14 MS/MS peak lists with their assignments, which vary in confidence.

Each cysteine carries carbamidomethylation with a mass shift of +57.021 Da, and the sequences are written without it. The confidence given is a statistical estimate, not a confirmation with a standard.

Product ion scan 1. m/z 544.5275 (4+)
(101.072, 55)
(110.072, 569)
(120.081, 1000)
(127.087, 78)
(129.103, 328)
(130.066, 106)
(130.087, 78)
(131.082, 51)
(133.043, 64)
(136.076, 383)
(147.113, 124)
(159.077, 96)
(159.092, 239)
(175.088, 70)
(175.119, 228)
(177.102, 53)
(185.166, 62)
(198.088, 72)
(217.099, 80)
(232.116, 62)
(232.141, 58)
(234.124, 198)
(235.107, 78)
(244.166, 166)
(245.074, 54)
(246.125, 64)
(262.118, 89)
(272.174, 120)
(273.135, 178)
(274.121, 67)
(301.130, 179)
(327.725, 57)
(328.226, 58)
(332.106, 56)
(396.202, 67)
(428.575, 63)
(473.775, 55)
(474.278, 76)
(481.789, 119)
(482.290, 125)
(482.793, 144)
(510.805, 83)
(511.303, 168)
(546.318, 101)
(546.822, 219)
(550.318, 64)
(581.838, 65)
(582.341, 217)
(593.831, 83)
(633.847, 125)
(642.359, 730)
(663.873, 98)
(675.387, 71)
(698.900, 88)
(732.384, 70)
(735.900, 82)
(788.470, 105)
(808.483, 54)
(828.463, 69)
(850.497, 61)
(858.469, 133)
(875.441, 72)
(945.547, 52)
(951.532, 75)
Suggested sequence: NFDESWIPSHHLNRPVAR [90%]
PTMs: none
Chemical formula: C97H143N31O27
Mass error: +1.8 ppm
Matched intensity: 47%
Cleavages seen: 7 of 17
From protein: Signal sequence receptor alpha chain (NCU01146, Q1K756)
Order not fixed by the main ion series: N1-F2, D3-W6, H11-A17
Peak identities: 110.072 imm. H, 120.081 imm. F, 159.092 imm. W, 175.119 y1, 234.124 a2, 246.125 internal SW-CO, 262.118 b2, 274.121 internal SW, 428.575 y11³⁺, 481.789 y8²⁺, 482.290 y8²⁺ M+1, 482.793 y8²⁺ M+2, 550.318 y9²⁺, 593.831 y10²⁺, 633.847 y11-NH3²⁺, 642.359 y11²⁺, 698.900 y12²⁺, 808.483 y7-NH3, 945.547 y8-NH3

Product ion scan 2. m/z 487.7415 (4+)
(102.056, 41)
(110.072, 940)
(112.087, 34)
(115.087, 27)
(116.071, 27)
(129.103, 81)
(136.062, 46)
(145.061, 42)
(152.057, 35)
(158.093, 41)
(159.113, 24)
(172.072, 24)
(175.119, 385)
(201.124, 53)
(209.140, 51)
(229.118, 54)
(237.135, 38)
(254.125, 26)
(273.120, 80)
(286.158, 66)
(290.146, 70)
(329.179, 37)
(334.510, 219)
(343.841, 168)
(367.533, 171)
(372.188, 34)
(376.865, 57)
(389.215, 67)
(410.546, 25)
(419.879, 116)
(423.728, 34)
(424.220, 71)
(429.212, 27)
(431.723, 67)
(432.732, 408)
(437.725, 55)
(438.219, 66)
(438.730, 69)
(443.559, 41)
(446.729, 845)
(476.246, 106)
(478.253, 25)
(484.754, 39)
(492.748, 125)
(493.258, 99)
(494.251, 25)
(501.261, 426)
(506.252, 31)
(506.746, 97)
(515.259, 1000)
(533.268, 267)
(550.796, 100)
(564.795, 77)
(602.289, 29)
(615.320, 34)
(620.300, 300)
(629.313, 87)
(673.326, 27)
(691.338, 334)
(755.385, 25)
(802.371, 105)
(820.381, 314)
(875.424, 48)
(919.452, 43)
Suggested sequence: NRGSRPSHHVEASGSVDR [99%]
PTMs: none
Chemical formula: C77H126N32O28
Mass error: -2.6 ppm
Matched intensity: 74%
Cleavages seen: 12 of 17
From protein: 40S ribosomal protein S19 (NCU07826, Q7SBD8)
Order not fixed by the main ion series: N1-R5, P6-S7
Peak identities: 102.056 imm. E, 110.072 imm. H, 112.087 imm. R-NH3, 145.061 internal GS, 158.093 y1-NH3, 175.119 y1, 201.124 internal VE-CO, 209.140 internal HV-CO, 229.118 internal VE, 237.135 internal HV, 254.125 b2-NH3, 273.120 y2-NH3, 286.158 b5²⁺, 290.146 y2, 343.841 b9³⁺, 372.188 y3-NH3, 376.865 b10³⁺, 389.215 y3, 419.879 b11³⁺, 437.725 b8-H2O²⁺, 438.219 b8-NH3²⁺, 443.559 b12³⁺, 446.729 b8²⁺, 476.246 y4, 478.253 internal RPSH, 506.252 b9-H2O²⁺, 506.746 b9-NH3²⁺, 515.259 b9²⁺, 533.268 y5, 564.795 b10²⁺, 602.289 y6-H2O, 620.300 y6, 629.313 b11²⁺, 673.326 y7-H2O, 691.338 y7, 755.385 b7, 802.371 y8-H2O, 820.381 y8, 875.424 b8-NH3, 919.452 y9

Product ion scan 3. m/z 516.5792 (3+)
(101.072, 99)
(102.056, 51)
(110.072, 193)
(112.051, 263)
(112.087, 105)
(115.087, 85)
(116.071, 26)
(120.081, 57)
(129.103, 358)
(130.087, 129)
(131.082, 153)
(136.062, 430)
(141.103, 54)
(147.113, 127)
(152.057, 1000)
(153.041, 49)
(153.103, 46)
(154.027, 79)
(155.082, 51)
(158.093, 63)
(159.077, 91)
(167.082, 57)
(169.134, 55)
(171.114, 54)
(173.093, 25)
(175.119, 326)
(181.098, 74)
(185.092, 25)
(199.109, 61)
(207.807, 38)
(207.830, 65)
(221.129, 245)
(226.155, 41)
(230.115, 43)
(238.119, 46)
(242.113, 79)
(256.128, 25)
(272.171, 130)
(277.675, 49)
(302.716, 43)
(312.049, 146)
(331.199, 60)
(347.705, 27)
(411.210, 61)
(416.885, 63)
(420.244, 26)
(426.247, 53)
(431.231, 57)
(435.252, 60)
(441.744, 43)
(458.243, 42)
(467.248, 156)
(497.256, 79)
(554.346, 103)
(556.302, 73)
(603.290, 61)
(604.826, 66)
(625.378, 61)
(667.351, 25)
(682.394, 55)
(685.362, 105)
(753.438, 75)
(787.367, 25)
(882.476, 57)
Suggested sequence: SAT[Phospho]PTQEAQGPKPR [90%]; S[Phospho]ATPTQEAQGPKPR [5%]
These differ only in where the modification sits.
PTMs: phosphorylation on T3
Chemical formula: C61H103N20O25P
Mass error: +1.1 ppm
Matched intensity: 26%
Cleavages seen: 9 of 13
From protein: Molybdenum cofactor sulfurase (nit-13, Q7SE17)
Order not fixed by the main ion series: S1-A2, T5-Q6, G10-K12
Peak identities for the leading candidate: 101.072 imm. Q, 102.056 imm. E, 112.087 imm. R-NH3, 131.082 a2, 158.093 y1-NH3, 159.077 b2, 175.119 y1, 242.113 b3-H3PO4, 272.171 y2, 277.675 y5²⁺, 441.744 y8²⁺, 497.256 y9-NH3²⁺, 554.346 y5, 556.302 y10²⁺, 604.826 y11²⁺, 682.394 y6, 753.438 y7, 882.476 y8

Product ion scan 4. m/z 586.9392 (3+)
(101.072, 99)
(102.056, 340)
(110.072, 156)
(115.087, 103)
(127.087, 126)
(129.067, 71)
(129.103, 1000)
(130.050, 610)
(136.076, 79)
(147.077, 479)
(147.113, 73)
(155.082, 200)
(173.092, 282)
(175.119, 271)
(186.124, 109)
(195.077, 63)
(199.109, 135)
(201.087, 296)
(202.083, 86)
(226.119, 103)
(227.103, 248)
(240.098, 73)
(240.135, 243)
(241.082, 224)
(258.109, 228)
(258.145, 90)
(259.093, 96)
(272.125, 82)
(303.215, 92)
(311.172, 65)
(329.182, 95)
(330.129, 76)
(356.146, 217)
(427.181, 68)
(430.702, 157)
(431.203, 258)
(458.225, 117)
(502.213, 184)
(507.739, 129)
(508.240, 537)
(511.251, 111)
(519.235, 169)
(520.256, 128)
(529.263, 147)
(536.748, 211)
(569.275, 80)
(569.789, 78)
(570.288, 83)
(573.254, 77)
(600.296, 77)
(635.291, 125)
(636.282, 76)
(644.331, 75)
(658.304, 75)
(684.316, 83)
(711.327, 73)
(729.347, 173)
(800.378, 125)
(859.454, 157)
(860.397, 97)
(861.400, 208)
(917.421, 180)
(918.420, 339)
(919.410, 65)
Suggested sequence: AEEKAEAAEEKAPEEQ [99%]
PTMs: none
Chemical formula: C72H115N19O32
Mass error: +0.1 ppm
Matched intensity: 39%
Cleavages seen: 10 of 15
From protein: DNA damage checkpoint protein rad24 (nfh-1, V5IRL8)
Order not fixed by the main ion series: A1-E2, E9-K11, P13-E15
Peak identities: 101.072 imm. Q, 102.056 imm. E, 129.067 y1-H2O, 130.050 y1-NH3, 147.077 y1, 173.092 a2, 201.087 b2, 258.109 y2-H2O, 259.093 y2-NH3, 272.125 internal AEA, 311.172 internal EKA-H2O, 329.182 internal EKA, 330.129 b3, 356.146 internal PEE, 427.181 internal APEE, 458.225 b4, 502.213 y4, 511.251 b5-H2O, 529.263 b5, 573.254 y5, 658.304 b6, 684.316 y6-NH3, 711.327 b7-H2O, 729.347 b7, 800.378 b8

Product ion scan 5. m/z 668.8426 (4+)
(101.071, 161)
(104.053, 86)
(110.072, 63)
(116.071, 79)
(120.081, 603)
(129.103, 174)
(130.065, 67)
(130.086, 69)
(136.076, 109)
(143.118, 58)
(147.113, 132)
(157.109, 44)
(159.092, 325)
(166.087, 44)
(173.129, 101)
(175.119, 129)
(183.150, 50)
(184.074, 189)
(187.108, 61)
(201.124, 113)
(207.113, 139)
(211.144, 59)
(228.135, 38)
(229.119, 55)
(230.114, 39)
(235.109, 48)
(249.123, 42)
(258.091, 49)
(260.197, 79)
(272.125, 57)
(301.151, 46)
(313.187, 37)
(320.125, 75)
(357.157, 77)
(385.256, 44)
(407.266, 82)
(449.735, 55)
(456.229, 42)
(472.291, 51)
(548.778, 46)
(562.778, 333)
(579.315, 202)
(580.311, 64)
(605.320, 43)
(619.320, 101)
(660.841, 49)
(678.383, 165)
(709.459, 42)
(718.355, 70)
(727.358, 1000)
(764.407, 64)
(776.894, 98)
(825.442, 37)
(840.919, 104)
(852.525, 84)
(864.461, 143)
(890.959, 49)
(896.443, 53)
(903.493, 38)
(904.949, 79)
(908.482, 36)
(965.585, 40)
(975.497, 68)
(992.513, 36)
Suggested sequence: RPPRDEFPEITDVQQWVGDFLK [99%]
PTMs: none
Chemical formula: C122H182N32O36
Mass error: +0.7 ppm
Matched intensity: 63%
Cleavages seen: 12 of 21
From protein: Chromosome segregation protein Cse1 (NCU04104, Q1K6V2)
Order not fixed by the main ion series: R1-F7, P8-E9, T11-D12, G18-D19
Peak identities: 101.071 imm. Q, 120.081 imm. F, 129.103 y1-H2O, 130.086 y1-NH3, 147.113 y1, 159.092 imm. W, 228.135 internal VQ, 260.197 y2, 272.125 internal VGD, 320.125 internal GDF, 407.266 y3, 449.735 b7²⁺, 562.778 b9²⁺, 579.315 y5, 605.320 b5-NH3, 619.320 b10²⁺, 660.841 b11-H2O²⁺, 678.383 y6, 727.358 b12²⁺, 776.894 b13²⁺, 840.919 b14²⁺, 864.461 y7, 896.443 b15-NH3²⁺, 904.949 b15²⁺, 975.497 y8-NH3, 992.513 y8

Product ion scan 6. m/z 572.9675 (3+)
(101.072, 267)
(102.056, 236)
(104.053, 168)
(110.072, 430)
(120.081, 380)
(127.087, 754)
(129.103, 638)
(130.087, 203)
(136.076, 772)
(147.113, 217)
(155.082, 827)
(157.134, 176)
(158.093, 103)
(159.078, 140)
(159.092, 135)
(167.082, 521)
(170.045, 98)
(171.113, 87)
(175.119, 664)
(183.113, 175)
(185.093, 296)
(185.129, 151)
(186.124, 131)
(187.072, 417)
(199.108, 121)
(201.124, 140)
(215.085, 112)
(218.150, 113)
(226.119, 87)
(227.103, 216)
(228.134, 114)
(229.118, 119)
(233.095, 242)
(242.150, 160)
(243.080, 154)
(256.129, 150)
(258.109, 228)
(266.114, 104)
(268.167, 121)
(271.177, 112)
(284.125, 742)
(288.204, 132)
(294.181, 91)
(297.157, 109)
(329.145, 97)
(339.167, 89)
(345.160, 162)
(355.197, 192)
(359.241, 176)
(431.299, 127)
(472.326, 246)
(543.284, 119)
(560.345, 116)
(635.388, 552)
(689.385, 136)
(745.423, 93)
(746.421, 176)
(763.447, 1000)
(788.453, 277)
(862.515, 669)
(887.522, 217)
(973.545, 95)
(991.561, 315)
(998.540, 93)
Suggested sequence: EMGEAALQVVEEGKVK [90%]
PTMs: none
Chemical formula: C73H125N19O26S
Mass error: +2.5 ppm
Matched intensity: 18%
Cleavages seen: 6 of 15
From protein: Valine--tRNA ligase, mitochondrial (cyt-20, P28350)
Order not fixed by the main ion series: E1-Q8, G13-V15
Peak identities: 101.072 imm. Q, 102.056 a1, 104.053 imm. M, 129.103 y1-H2O, 130.087 y1-NH3, 147.113 y1, 233.095 a2, 243.080 b2-H2O, 431.299 y4, 560.345 y5, 689.385 y6, 788.453 y7, 887.522 y8

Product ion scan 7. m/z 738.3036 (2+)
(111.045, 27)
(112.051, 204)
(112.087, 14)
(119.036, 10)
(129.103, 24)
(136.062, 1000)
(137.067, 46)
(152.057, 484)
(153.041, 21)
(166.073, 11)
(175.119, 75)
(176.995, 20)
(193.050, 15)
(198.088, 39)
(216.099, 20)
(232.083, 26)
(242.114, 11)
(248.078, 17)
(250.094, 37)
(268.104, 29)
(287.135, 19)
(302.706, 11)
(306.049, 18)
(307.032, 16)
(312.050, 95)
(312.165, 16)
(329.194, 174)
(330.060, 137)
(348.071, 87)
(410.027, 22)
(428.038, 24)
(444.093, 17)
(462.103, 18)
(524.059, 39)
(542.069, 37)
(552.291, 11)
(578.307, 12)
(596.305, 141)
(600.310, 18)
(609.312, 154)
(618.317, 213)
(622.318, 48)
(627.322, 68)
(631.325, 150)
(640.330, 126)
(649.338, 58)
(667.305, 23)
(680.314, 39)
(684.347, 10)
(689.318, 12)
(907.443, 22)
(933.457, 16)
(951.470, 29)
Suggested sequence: GSAAATS[Phospho]RPTS[Phospho]PGR [40%]; GSAAAT[Phospho]SRPTS[Phospho]PGR [35%]; something else [25%]
These differ only in where the modification sits.
Peak identities for the leading candidate: 112.087 imm. R-NH3, 175.119 y1, 198.088 b3-H2O, 216.099 b3, 287.135 b4, 312.165 y3-NH3, 329.194 y3, 596.305 y6-H3PO4, 684.347 b8-H3PO4, 689.318 prec-H3PO4²⁺

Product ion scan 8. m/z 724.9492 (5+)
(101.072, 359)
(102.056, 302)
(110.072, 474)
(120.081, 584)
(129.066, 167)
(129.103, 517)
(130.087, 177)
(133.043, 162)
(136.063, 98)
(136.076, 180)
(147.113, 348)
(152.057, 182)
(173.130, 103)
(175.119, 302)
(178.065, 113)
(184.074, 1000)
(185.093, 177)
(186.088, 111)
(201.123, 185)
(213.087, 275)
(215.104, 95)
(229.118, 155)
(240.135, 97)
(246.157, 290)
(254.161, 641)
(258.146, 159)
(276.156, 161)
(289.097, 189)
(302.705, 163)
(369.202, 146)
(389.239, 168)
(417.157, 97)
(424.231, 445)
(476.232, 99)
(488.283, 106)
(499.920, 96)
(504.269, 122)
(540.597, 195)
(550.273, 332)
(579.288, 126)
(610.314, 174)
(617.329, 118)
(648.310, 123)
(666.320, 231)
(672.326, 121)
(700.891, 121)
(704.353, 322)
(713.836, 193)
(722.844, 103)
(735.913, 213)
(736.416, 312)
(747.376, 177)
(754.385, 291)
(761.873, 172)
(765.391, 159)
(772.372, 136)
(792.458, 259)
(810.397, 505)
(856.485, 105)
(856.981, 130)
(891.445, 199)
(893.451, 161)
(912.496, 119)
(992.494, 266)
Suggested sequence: RPST[Phospho]PGGRPIPM[Oxidation]TVVEETPDSTGAVTHHEIEAR [55%]; RPS[Phospho]TPGGRPIPM[Oxidation]TVVEETPDSTGAVTHHEIEAR [40%]
These differ only in where the modification sits.
From protein: Uncharacterized protein (NCU02809, Q7SEK5)
Peak identities for the leading candidate: 102.056 imm. E, 110.072 imm. H, 175.119 y1, 246.157 y2, 254.161 b2, 424.231 b4-H3PO4, 488.283 y4, 540.597 y15³⁺, 550.273 b10²⁺, 610.314 y11²⁺, 617.329 y5, 672.326 b12²⁺, 704.353 y13²⁺, 713.836 b13-H2O²⁺, 722.844 b13²⁺, 754.385 y6, 761.873 y14²⁺, 772.372 b14²⁺, 810.397 y15²⁺, 891.445 y7, 992.494 y8

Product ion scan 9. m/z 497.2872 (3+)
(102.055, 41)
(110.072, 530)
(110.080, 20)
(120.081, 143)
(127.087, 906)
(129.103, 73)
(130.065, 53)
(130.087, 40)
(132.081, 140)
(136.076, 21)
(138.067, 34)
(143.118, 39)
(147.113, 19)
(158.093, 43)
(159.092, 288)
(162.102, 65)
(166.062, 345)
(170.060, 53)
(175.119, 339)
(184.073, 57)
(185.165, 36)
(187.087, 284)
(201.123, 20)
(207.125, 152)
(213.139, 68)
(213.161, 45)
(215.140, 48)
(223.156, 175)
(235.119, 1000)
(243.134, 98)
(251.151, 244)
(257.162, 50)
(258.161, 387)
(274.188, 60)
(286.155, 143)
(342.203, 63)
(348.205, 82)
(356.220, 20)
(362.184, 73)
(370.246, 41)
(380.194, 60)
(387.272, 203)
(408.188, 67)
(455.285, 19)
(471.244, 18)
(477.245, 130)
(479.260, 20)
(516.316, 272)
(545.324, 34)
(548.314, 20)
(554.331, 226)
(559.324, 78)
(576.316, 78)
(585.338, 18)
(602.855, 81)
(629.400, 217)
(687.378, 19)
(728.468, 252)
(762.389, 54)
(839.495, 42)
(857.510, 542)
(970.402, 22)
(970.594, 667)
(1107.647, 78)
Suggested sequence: VWPHLEVLELVR [99%]
PTMs: none
Chemical formula: C71H112N18O17
Mass error: -3.7 ppm
Matched intensity: 73%
Cleavages seen: 10 of 11
From protein: F-box domain-containing protein (NCU06688, Q1K747)
Order not fixed by the main ion series: V1-W2
Peak identities: 102.055 imm. E, 110.072 imm. H, 158.093 y1-NH3, 159.092 imm. W, 175.119 y1, 185.165 internal VL-CO, 207.125 internal PH-CO, 213.161 internal VL, 215.140 internal LE-CO, 223.156 internal HL-CO, 235.119 internal PH, 243.134 internal LE, 251.151 internal HL, 257.162 y2-NH3, 258.161 a2, 274.188 y2, 286.155 b2, 342.203 internal LEV, 348.205 internal PHL, 356.220 y6-NH3²⁺, 362.184 internal HLE-H2O, 370.246 y3-NH3, 380.194 internal HLE, 387.272 y3, 455.285 internal LEVL, 471.244 internal EVLE, 477.245 internal PHLE, 479.260 internal HLEV, 516.316 y4, 545.324 y9-H2O²⁺, 554.331 y9²⁺, 576.316 internal PHLEV, 602.855 y10²⁺, 629.400 y5, 687.378 y11-NH3²⁺, 728.468 y6, 762.389 b6, 839.495 y7-H2O, 857.510 y7, 970.594 y8, 1107.647 y9

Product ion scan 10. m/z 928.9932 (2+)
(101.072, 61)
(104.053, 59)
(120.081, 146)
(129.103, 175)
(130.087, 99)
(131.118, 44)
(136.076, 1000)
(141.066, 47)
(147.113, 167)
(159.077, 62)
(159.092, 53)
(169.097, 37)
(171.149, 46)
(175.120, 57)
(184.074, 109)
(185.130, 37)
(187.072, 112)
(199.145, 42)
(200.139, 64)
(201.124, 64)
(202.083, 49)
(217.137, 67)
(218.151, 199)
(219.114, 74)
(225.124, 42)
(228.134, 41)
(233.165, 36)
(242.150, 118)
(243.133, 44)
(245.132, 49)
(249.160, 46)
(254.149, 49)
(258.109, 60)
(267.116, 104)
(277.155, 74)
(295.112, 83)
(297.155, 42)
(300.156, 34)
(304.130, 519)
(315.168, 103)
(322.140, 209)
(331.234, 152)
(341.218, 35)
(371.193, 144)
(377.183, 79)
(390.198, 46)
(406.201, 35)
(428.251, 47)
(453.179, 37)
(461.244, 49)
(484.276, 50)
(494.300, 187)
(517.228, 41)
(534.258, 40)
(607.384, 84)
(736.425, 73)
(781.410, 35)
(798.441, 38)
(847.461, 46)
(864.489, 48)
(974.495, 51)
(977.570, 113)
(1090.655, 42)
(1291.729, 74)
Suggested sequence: GTYMLSNLLQELYLAK [99%]
PTMs: none
Chemical formula: C85H137N19O25S
Mass error: -1.9 ppm
Matched intensity: 82%
Cleavages seen: 13 of 15
From protein: Cytosolic neutral trehalase (treB, O42783)
Order not fixed by the main ion series: G1-T2, S6-N7
Peak identities: 101.072 imm. Q, 104.053 imm. M, 129.103 y1-H2O, 130.087 y1-NH3, 136.076 imm. Y, 141.066 b2-H2O, 147.113 y1, 159.077 b2, 184.074 internal SN-H2O, 185.130 internal LA, 200.139 y2-H2O, 201.124 y2-NH3, 202.083 internal SN, 217.137 internal ML-CO, 218.151 y2, 225.124 internal EL-H2O, 228.134 internal NL, 242.150 internal LQ, 243.133 internal EL, 245.132 internal ML, 249.160 internal LY-CO, 258.109 internal QE, 267.116 internal YM-CO, 277.155 internal LY, 295.112 internal YM, 297.155 internal LSN-H2O, 304.130 b3-H2O, 315.168 internal LSN, 322.140 b3, 331.234 y3, 341.218 internal NLL, 371.193 internal LQE, 406.201 internal ELY, 428.251 internal LSNL, 453.179 b4, 484.276 internal LLQE, 494.300 y4, 534.258 internal QELY, 607.384 y5, 736.425 y6, 847.461 y7-NH3, 864.489 y7, 977.570 y8, 1090.655 y9, 1291.729 y11

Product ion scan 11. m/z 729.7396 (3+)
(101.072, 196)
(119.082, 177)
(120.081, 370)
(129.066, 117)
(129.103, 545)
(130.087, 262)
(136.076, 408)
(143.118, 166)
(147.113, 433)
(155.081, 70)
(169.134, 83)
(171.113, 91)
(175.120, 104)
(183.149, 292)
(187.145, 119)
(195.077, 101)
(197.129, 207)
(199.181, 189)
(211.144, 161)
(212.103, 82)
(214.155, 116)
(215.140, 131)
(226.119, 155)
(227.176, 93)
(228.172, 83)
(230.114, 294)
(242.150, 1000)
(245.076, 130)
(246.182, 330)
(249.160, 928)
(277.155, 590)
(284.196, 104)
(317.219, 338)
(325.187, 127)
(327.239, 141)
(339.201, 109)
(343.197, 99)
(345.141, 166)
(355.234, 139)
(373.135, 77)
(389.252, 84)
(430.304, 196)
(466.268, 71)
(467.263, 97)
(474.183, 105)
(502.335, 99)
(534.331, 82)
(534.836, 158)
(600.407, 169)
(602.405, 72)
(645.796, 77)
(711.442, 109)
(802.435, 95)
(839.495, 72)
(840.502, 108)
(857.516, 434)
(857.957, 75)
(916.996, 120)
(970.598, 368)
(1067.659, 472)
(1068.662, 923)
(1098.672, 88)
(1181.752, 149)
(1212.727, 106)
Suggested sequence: AGIITQDEFNKLEQGLLAVK [99%]
PTMs: none
Chemical formula: C98H163N25O31
Mass error: +1.0 ppm
Matched intensity: 48%
Cleavages seen: 13 of 19
From protein: argininosuccinate lyase (arg-10, Q7S4I8)
Order not fixed by the main ion series: A1-G2, T5-Q6, D7-F9, E13-Q14, G15-L16
Peak identities: 101.072 a2, 120.081 imm. F, 129.066 b2, 129.103 y1-H2O, 130.087 y1-NH3, 147.113 y1, 214.155 a3, 228.172 y2-H2O, 242.150 b3, 246.182 y2, 284.196 internal GII, 317.219 y3, 325.187 internal ITQ-H2O, 327.239 a4, 343.197 internal ITQ, 345.141 internal TQD, 355.234 b4, 373.135 internal QDE, 430.304 y4, 474.183 internal TQDE, 600.407 y6, 711.442 y7-NH3, 802.435 y14²⁺, 839.495 y8-H2O, 857.516 y8, 857.957 y15-NH3²⁺, 916.996 y16²⁺, 970.598 y9, 1098.672 y10, 1212.727 y11

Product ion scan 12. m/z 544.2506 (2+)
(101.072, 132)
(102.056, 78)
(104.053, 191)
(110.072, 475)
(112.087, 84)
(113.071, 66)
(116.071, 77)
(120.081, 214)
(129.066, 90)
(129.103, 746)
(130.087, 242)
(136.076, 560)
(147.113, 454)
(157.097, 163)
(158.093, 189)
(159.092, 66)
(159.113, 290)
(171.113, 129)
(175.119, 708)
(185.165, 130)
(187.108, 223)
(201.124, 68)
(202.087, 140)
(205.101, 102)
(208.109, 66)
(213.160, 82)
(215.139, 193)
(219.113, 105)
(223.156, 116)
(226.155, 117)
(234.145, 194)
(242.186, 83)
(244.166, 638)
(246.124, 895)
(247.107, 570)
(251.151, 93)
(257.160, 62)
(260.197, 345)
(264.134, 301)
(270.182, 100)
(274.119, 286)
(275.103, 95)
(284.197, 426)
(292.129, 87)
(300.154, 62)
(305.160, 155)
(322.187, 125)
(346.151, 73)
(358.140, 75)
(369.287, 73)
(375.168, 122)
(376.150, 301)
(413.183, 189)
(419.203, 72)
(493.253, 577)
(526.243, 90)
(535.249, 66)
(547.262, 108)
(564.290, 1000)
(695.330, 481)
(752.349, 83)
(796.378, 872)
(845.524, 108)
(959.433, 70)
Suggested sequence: QYTMAGNFR [99%]
PTMs: none
Chemical formula: C47H70N14O14S
Mass error: -4.6 ppm
Matched intensity: 45%
Cleavages seen: 7 of 8
From protein: Probable vesicular-fusion protein sec17 homolog (B1D1.150, Q9P6A5)
Order not fixed by the main ion series: G6-N7
Peak identities: 101.072 a1, 104.053 imm. M, 112.087 imm. R-NH3, 120.081 imm. F, 129.066 internal AG, 136.076 imm. Y, 158.093 y1-NH3, 175.119 y1, 264.134 a2, 274.119 b2-H2O, 275.103 b2-NH3, 292.129 b2, 305.160 y2-NH3, 322.187 y2, 375.168 b3-H2O, 376.150 b3-NH3, 419.203 y3-NH3, 493.253 y4, 535.249 prec-H2O²⁺, 547.262 y5-NH3, 564.290 y5, 695.330 y6, 796.378 y7, 959.433 y8

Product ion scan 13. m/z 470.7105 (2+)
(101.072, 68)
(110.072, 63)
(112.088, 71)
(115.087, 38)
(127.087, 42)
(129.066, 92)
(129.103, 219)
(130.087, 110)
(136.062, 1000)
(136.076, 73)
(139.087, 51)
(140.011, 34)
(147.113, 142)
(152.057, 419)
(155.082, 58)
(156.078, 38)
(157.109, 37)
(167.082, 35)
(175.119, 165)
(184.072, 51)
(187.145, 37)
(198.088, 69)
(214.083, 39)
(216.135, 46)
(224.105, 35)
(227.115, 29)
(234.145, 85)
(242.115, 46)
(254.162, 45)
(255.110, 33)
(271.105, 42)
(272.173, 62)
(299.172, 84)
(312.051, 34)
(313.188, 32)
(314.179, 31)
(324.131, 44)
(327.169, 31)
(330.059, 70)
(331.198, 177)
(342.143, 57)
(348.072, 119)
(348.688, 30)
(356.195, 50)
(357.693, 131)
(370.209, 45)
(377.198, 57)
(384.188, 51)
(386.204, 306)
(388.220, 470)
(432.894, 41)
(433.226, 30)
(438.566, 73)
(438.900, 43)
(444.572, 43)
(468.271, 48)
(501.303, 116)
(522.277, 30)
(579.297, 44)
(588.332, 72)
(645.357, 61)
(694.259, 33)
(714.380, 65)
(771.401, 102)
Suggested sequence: AGS[Phospho]GSIGPSK [99%]
PTMs: phosphorylation on S3
Chemical formula: C35H62N11O17P
Mass error: +0.2 ppm
Matched intensity: 44%
Cleavages seen: 8 of 9
From protein: VASt domain-containing protein (NCU06999, V5IMX1)
Order not fixed by the main ion series: A1-G2
Peak identities: 101.072 a2, 129.066 b2, 129.103 y1-H2O, 130.087 y1-NH3, 147.113 y1, 198.088 b3-H3PO4, 216.135 y2-H2O, 224.105 internal GPS-H2O, 234.145 y2, 242.115 internal GPS, 255.110 b4-H3PO4, 313.188 y3-H2O, 314.179 y7-H2O²⁺, 331.198 y3, 342.143 b5-H3PO4, 357.693 y8-H3PO4²⁺, 370.209 y4-H2O, 386.204 y9-H3PO4²⁺, 388.220 y4, 501.303 y5, 588.332 y6, 645.357 y7, 714.380 y8-H3PO4, 771.401 y9-H3PO4

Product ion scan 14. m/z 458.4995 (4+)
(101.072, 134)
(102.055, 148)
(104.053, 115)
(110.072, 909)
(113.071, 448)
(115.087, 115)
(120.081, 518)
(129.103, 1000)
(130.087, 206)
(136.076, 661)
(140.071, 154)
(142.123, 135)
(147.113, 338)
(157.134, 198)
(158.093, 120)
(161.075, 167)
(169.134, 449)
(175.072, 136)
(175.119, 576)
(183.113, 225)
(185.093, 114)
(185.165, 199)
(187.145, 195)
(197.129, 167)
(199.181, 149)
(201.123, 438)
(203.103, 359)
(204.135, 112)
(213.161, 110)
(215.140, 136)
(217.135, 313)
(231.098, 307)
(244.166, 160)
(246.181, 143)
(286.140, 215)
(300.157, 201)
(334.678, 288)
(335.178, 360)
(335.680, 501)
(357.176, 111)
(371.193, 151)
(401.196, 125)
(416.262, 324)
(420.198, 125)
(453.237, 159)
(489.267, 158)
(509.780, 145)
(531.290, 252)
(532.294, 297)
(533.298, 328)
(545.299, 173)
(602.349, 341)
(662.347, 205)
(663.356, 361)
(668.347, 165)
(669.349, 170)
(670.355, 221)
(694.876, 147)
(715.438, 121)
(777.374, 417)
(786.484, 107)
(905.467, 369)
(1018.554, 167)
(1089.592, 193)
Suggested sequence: ITEVADIALKDETKER [99%]
PTMs: none
Chemical formula: C78H135N21O29
Mass error: -2.5 ppm
Matched intensity: 23%
Cleavages seen: 8 of 15
From protein: phenylalanine--tRNA ligase (NCU08888, Q1K6A2)
Order not fixed by the main ion series: I1-T2, E3-V4, A5-I7, E12-E15
Peak identities: 102.055 imm. E, 158.093 y1-NH3, 175.119 y1, 187.145 a2, 197.129 b2-H2O, 215.140 b2, 286.140 internal VAD, 300.157 internal EVA, 371.193 internal ADIA, 453.237 y7²⁺, 509.780 y8²⁺, 545.299 y9²⁺, 662.347 y5, 694.876 y12²⁺, 777.374 y6, 905.467 y7, 1018.554 y8, 1089.592 y9

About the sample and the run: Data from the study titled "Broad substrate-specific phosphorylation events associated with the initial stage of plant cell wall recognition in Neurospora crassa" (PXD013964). Biological source: Neurospora crassa. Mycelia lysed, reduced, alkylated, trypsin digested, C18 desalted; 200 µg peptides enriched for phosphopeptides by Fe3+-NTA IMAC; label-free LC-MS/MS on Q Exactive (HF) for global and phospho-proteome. enzyme=trypsin.